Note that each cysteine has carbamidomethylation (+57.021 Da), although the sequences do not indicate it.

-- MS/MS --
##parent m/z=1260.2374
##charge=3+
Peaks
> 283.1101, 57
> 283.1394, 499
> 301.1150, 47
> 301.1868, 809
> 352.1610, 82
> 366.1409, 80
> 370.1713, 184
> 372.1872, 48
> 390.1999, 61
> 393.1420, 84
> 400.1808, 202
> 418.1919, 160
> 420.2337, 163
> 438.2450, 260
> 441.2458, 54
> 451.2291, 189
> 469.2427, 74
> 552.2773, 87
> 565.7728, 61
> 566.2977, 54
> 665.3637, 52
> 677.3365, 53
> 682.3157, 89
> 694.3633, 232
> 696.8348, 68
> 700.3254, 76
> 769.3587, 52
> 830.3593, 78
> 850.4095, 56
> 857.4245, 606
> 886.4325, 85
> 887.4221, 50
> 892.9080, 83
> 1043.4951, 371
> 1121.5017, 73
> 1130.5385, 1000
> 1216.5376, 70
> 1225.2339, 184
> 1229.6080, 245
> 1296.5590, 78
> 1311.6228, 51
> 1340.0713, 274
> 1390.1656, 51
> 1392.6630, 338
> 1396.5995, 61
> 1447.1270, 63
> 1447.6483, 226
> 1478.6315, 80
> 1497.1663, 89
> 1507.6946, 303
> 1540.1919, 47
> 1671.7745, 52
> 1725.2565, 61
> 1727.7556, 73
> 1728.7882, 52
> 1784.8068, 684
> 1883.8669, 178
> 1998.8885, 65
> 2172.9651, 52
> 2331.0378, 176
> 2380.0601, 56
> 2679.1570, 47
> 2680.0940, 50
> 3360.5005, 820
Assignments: {"y3 +PGK": 301.19, "y4 +H": 438.25, "y5 +Q": 566.30, "y6 +Q": 694.36, "y7 +Y": 857.42, "y8 +W": 1043.50, "y9 +S": 1130.54, "y9^2": 565.77, "y10 +V": 1229.61, "y11 +Y": 1392.66, "y11^2": 696.83, "y12 +N[Deamidated]": 1507.69, "y14 +GY": 1727.76, "y15 +G": 1784.81, "y15^2": 892.91, "y16 +V": 1883.87, "y17 +D": 1998.89, "y19 +SS": 2172.97, "y21 +GT": 2331.04, "y22^2 +T": 1216.54, "y23^2 +C": 1296.56, "y24 +S": 2679.16, "y24^2": 1340.07, "y25^2 +I": 1396.60, "y26^2 +T": 1447.13, "y28^2 +SV": 1540.19, "b5": 418.19, "b8 +PGQ": 700.33, "b10 +SV": 886.43, "y4-H2O": 420.23, "y6-NH3": 677.34, "b5-H2O": 400.18, "b8-H2O": 682.32, "b9-H2O": 769.36, "a5": 390.20, "internal PGQ": 283.14, "internal SPGQ": 370.17, "internal GQSV": 372.19, "internal GGYN[Deamidated]": 393.14, "internal PGQSV": 469.24}
Peptide call: SVSGSPGQSVTISCTGTSSDVGGYN[Deamidated]YVSWYQQHPGK
Est. probability: 0.99
Modified residues: deamidation on N25
Calculated monoisotopic mass: 3777.6853 Da
Error: +1.3 ppm
Intensity explained: 75%
Bond coverage: 23 of 35
Measured neutral mass: 3777.690 Da

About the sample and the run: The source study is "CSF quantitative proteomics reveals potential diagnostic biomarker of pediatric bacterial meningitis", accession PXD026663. Sample source (organism): Homo sapiens. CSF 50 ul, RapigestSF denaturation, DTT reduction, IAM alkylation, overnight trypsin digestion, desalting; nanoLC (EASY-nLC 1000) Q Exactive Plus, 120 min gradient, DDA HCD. Sample conditions: material: cerebrospinal fluid. The peptides come from proteins digested with trypsin. Note that fragments of known charge are reported as if singly charged.